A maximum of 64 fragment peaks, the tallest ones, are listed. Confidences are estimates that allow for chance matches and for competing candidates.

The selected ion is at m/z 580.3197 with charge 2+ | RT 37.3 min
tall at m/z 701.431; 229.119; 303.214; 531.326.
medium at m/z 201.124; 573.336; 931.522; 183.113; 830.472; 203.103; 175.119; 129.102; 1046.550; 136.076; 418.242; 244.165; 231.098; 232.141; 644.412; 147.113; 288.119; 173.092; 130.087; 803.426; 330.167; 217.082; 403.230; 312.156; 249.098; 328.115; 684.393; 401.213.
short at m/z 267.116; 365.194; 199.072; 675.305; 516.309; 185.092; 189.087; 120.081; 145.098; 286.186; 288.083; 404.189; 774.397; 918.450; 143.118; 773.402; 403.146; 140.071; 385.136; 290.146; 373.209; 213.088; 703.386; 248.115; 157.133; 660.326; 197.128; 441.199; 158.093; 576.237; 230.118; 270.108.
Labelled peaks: 147.113 is y1; 303.214 is y2; 418.242 is y3; 531.326 is y4; 644.412 is y5; 701.431 is y6; 830.472 is y7; 931.522 is y8; 1046.550 is y9; 229.119 is b2; 330.167 is b3; 129.102 is y1-H2O; 130.087 is y1-NH3; 286.186 is y2-NH3; 401.213 is y3-NH3; 312.156 is b3-H2O; 441.199 is b4-H2O; 201.124 is a2; 189.087 is internal DT-CO; 199.072 is internal DT-H2O; 203.103 is internal TE-CO; 213.088 is internal TE-H2O; 217.082 is internal DT; 231.098 is internal TE; 270.108 is internal TEG-H2O; 288.119 is internal TEG; 403.146 is internal DTEG
Best hit: LDTEGLIDRK
Match probability: 0.99
Modifications: none
Theoretical neutral mass: 1158.6245 Da
Error: +0.3 ppm
Share of listed intensity explained: 61%
Bond coverage: 9 of 9
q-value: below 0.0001
Protein: 3-oxoacyl-[acyl-carrier-protein] synthase 1 (fabB, B4EZG2)
Protein positions: 54-63
Organism: Proteus mirabilis
Residues the ladder does not order: none

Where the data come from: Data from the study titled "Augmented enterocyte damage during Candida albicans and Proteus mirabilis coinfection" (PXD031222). The study's record names Candida albicans and Proteus mirabilis HI4320. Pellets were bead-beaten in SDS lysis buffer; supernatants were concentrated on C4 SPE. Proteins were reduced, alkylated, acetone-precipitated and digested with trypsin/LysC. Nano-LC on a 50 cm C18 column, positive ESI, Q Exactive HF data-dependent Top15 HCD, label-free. Conditions of this sample: strain: HI4320; medium: KBM cell culture medium; treatment: none (unconditioned medium); time: 5 h. Protease for the digest: trypsin. For these measurements the instrument was Q Exactive HF.